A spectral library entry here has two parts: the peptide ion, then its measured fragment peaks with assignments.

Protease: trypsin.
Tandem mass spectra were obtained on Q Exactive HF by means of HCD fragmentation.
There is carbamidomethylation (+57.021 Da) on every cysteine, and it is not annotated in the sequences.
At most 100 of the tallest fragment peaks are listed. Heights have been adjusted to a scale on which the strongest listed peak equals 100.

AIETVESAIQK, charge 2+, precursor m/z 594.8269
156.226  2%
157.097  8%
157.126  3%
157.134  100% a2
157.139  2%
157.141  3%
173.128  6% int(TV-CO)
175.108  17%
175.119  7%
185.092  15%
185.129  59% b2
187.144  7%
201.086  3%
201.123  2% int(TV)
203.103  20% int(ET-CO)
209.181  2%
213.087  9% int(ET-H2O)
215.139  6% int(IE-CO)
221.084  4%
226.155  2%
229.119  3% int(VE)
231.098  5% int(ET)
239.095  9%
242.149  2% int(IQ)
242.186  5%
243.133  3% int(IE)
257.161  6% y2-H2O
258.145  9% y2-NH3
266.150  2%
268.165  2%
275.172  12% y2
284.124  4%
285.009  10%
287.007  5%
294.145  4%
298.176  8%
299.061  8%
300.927  4%
300.945  2%
301.058  2%
302.134  7%
312.155  5% int(ETV-H2O)
314.171  10% b3
316.188  3%
326.171  3% int(IET-H2O)
330.166  3% int(ETV)
344.180  2% int(IET)
355.070  31%
357.068  22%
373.080  2%
383.193  4%
387.223  3% a4
388.254  9% y3
397.208  18% b4-H2O
401.203  4% int(ESAI)
415.219  13% b4
441.198  4%
459.292  9% y4
462.260  2%
462.762  3%
470.225  2%
488.236  3%
496.277  5% b5-H2O
510.292  2%
514.281  2%
515.329  3%
526.308  5%
546.325  25% y5
581.256  3%
586.323  2%
599.266  3%
655.353  3%
657.355  6% y6-H2O
675.367  41% y6
688.889  4%
697.395  3%
697.895  5%
712.348  3% b7-H2O
726.389  8%
730.363  3% b7
732.913  3%
733.413  14%
774.437  23% y7
780.948  3%
783.376  3%
789.958  13%
826.454  2%
840.477  2%
875.485  36% y8
915.252  2%
922.510  32%
923.514  45%
968.508  2%
986.513  13% y9-H2O
1002.557  3%
1004.526  48% y9
1050.601  4%
1051.604  7%
1228.672  2%
Confidence: 0.99

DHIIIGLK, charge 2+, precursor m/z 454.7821
152.107  2%
157.134  3%
164.620  2%
166.061  3%
166.087  3%
175.119  5%
181.109  2%
183.113  2%
195.087  4%
199.181  3% int(II-CO)
200.140  5%
201.123  5%
208.146  2%
211.108  5%
213.416  5%
223.156  3% int(HI-CO)
225.098  20% a2
226.082  23%
227.175  7% int(II)
228.134  6%
229.118  3%
235.082  13% b2-H2O
236.067  11%
239.162  5%
244.093  10%
248.429  2%
251.150  4% int(HI)
253.093  100% b2
260.197  7% y2
280.174  2%
283.576  2%
284.196  6% int(IIG)
284.773  2%
300.930  5%
303.178  2%
315.165  2%
317.218  23% y3
329.182  6%
343.160  3%
348.167  4% b3-H2O
348.204  2%
357.178  3%
359.069  4%
366.152  4%
366.177  45% b3
369.287  4%
397.266  16% y7++
430.303  16% y4
437.262  4%
445.777  17% prec-H2O++
461.249  4% b4-H2O
475.425  2%
479.262  12% b4
527.267  4%
542.625  2%
543.387  38% y5
592.346  3% b5
628.319  5%
631.354  4% b6-H2O
649.368  20% b6
656.471  53% y6
762.450  3% b7
791.378  7%
792.381  9%
Confidence: 0.99

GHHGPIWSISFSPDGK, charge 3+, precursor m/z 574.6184
150.280  3%
151.316  4%
159.092  58% imm. W
173.128  20% int(SI-CO)
173.710  3%
175.119  8%
181.097  4%
183.149  6%
185.092  4% int(SP)
186.124  4% y2-H2O
187.087  7%
192.373  3%
195.087  16% b2
201.123  12% int(SI)
204.134  26% y2
207.113  12% int(SF-CO)
212.175  3%
213.087  4% int(PD)
234.144  7%
235.108  7% int(SF)
270.796  4%
286.159  5%
288.154  5% int(SIS)
288.172  6%
300.942  9%
314.135  15% b3-H2O
319.160  4% y3
332.146  11% b3
370.685  5%
377.230  4%
379.198  4%
380.192  5%
389.167  7% b4
393.195  9% b7++
397.207  5%
398.205  9% y4-H2O
400.212  4%
405.224  6% int(HGPI)
413.708  4%
416.214  62% y4
422.713  6%
427.707  9% b8-H2O++
436.712  19% b8++
470.252  5%
479.258  5%
484.248  6% b9-H2O++
484.456  4%
484.751  7% b9-H2O++ 13C
493.252  7% b9++
496.095  3%
503.247  40% y5
508.233  4%
509.761  8%
523.771  4%
551.277  4%
571.309  6% a6
591.307  5%
599.304  26% b6
607.307  7%
650.315  32% y6
657.357  6%
668.327  5%
679.336  4%
686.336  5%
696.406  7%
706.371  7%
719.331  5% y7-H2O
725.349  10%
737.346  100% y7
757.388  4% a7
781.408  6%
785.381  8% b7
820.424  8%
850.433  23% y8
854.408  20% b8-H2O
872.411  9% b8
907.304  4%
921.458  9%
937.461  27% y9
957.505  5%
1089.651  4%
1342.501  4%
1493.889  5%
Confidence: 0.99

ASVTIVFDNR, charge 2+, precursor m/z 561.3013
155.082  2%
157.134  2%
159.077  10% b2
159.083  2%
159.091  10%
159.113  3% int(SV-CO)
166.086  2%
170.060  2%
170.117  8%
171.149  4%
173.129  6% int(VT-CO)
175.119  9% y1
183.113  5% int(VT-H2O)
183.149  7%
185.129  3%
185.165  5% int(IV-CO)
186.123  2%
187.107  4% int(SV)
187.144  18% int(TI-CO)
195.113  3%
197.129  5% int(TI-H2O)
201.123  11% int(VT)
209.102  2%
211.144  6%
212.101  2%
213.159  2% int(IV)
215.139  10% int(TI)
232.140  2%
233.166  2%
235.144  2%
240.134  27% b3-H2O
258.144  5% b3
261.271  1%
266.471  1%
268.165  2%
270.145  6% int(SVT-H2O)
272.135  7% y2-NH3
280.166  2%
288.155  5% int(SVT)
289.134  2%
289.162  44% y2
296.196  5% int(VTI-H2O)
300.927  3%
300.944  2%
306.230  1%
314.169  2%
314.207  2% int(VTI)
315.166  2%
323.171  2%
324.839  2%
341.182  31% b4-H2O
355.197  5%
359.192  13% b4
365.220  2%
383.228  4%
404.189  10% y3
426.270  4%
436.255  8%
439.255  2%
440.250  2%
444.282  3% a5
448.219  2%
454.266  12% b5-H2O
472.277  3% b5
511.768  3%
517.274  4% y9-NH3++
534.232  3% y4-NH3
543.762  2%
551.211  3%
551.257  43% y4
552.794  3%
633.299  3% y5-NH3
644.315  3%
650.326  100% y5
664.339  7%
698.379  3%
763.409  48% y6
787.394  4%
789.391  2%
847.431  2% y7-NH3
864.457  73% y7
917.415  2%
918.529  2%
934.463  2%
936.454  2%
941.519  3%
963.527  9% y8
Confidence: 0.99

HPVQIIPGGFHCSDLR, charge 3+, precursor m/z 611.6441
152.035  13%
158.092  4% y1-NH3
169.061  24%
169.134  14%
175.119  10% y1
183.150  17%
186.088  28%
186.124  20%
197.129  7%
211.144  15%
212.103  4% int(PGG)
214.119  19%
214.155  4%
221.084  7%
226.155  6%
228.134  12%
235.119  46% b2
239.095  18%
240.095  5%
241.092  7%
242.150  7%
285.010  4%
288.203  100% y2
291.166  5%
297.229  5%
299.062  17%
301.059  11%
313.187  14%
316.177  17% b3-H2O
318.708  11%
325.188  17% int(PVQ)
340.187  12%
341.219  11% int(VQI)
355.070  57%
357.068  81%
373.079  10%
375.079  16%
394.180  10% y6++
412.256  5%
415.036  4%
417.035  8%
420.993  6%
438.272  15% int(PVQI)
461.722  4%
462.246  6% b4
486.250  6%
490.265  5% y4
491.054  4%
496.227  4% y8++
500.157  6% int(HCSD)
505.787  10%
534.777  4%
551.356  6% int(PVQII)
557.323  7% b5-H2O
564.296  8%
565.543  4%
565.961  6% y15+++
573.263  36% y10++
575.332  14% b5
583.318  5% b11-H2O++
592.807  4%
605.643  30% prec-H2O+++
616.320  5%
629.813  25%
634.326  6%
636.409  15%
641.823  7%
649.333  4%
650.293  23% y5
657.317  4%
670.404  11% b6-H2O
671.829  5%
677.340  6% y12-H2O++
680.340  9%
684.325  6%
688.417  9% b6
699.343  14%
741.868  6% y13-NH3++
742.367  6% y13-NH3++ 13C
750.373  4% y13++
750.877  4% y13++ 13C
761.872  10%
764.363  24% b14-H2O++
773.370  6% b14++
787.351  11% y6
811.407  8%
812.427  18%
858.322  17%
881.501  4% b9-H2O
911.496  23%
923.980  5%
950.985  10%
1010.566  23%
1015.500  4%
1016.009  5%
1028.570  9% b10-H2O
1046.582  7% b10
1048.467  7% y9
1145.517  60% y10
1258.601  5% y11
Confidence: 0.99